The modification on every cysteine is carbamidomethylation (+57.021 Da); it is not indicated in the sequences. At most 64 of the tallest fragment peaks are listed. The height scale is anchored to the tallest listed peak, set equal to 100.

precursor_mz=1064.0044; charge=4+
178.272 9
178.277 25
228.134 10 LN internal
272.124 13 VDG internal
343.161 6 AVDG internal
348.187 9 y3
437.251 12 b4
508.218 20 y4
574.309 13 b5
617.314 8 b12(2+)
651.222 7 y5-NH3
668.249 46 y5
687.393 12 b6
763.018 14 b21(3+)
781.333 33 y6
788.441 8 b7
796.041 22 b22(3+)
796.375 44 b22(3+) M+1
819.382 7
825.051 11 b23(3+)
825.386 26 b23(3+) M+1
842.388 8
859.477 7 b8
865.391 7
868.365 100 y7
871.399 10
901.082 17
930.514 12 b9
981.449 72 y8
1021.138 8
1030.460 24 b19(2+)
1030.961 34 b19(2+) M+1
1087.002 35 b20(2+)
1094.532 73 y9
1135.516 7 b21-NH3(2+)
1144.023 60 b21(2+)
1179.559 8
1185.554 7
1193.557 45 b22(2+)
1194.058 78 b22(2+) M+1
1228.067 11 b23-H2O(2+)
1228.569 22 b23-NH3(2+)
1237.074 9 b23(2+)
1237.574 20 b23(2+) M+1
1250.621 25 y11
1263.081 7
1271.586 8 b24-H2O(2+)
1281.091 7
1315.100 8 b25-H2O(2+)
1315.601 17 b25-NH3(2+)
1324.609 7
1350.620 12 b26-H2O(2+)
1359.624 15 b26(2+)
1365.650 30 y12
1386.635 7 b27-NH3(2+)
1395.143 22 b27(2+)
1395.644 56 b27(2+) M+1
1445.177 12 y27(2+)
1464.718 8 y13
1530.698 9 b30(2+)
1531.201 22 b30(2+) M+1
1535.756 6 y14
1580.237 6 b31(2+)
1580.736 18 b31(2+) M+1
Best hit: SVIHHLTAASSEMDEEHGQLNVSSSAAVDGVIISLCCNSK
Confidence in the match: 99%
Alternatives: nothing close
Modified residues: only the fixed ones
Chemical formula: C175H286N52O65S3
Error: +1.2 ppm
Matched intensity: 90%
Bond coverage: 25 of 39
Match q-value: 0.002
Measured neutral mass: 4251.988 Da
Order not fixed by the main ion series: S1-H4, S10-E12, D14-Q19, S24-A26, N38-K40

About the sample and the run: For digestion, trypsin was used. Spectra were acquired on Orbitrap Fusion Lumos.